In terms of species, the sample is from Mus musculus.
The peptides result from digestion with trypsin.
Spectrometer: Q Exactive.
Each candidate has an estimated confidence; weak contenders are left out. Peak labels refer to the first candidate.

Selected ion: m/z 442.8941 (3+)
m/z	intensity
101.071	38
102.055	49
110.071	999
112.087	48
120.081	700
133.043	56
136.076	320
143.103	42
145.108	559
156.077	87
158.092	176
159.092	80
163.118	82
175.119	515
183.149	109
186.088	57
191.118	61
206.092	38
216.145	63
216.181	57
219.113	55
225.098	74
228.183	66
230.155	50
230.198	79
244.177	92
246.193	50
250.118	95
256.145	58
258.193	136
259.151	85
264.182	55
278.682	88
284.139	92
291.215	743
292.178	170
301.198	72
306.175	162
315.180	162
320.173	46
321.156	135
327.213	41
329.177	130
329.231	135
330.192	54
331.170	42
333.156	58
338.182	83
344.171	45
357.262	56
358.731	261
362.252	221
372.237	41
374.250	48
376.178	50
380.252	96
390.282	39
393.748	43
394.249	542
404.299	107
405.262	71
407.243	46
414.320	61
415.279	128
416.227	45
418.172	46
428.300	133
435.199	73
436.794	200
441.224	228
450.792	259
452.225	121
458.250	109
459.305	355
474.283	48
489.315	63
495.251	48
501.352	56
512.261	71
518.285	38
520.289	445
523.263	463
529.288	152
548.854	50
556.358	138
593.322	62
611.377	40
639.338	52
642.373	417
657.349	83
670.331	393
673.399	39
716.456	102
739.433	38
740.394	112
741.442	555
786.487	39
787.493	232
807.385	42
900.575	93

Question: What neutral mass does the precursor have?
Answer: The m/z less the proton mass (1.00728), all multiplied by 3, is 1325.660 Da.

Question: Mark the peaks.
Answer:
y1 175.119
y2 338.182
y3 452.225
y4 523.263
y5 670.331
y6 807.385
b1 292.178
b2 405.262
b3 520.289
b4 657.349
b4^2 329.177
b7^2 495.251
y1-17 158.092
y2-17 321.156
y3-17 435.199
b4-18 639.338
b4-18^2 320.173
a1 264.182
internal FAN 333.156
imm H 110.071
imm R-17 112.087
imm F 120.081
imm Y 136.076
intact tag 145.108

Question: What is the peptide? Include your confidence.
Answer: [iTRAQ4plex]-FLN[Deamidated]HFANYR - near certain, 99%

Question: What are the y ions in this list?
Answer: y1, y2, y3, y4, y5 and y6.

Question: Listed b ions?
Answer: b1, b2, b3, b4 and b7.

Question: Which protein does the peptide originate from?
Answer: NADH dehydrogenase [ubiquinone] 1 alpha subcomplex subunit 9, mitochondrial (Ndufa9, Q9DC69), residues 213 to 221.

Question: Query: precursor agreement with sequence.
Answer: Calculated m/z: 442.8952; error: -2.5 ppm.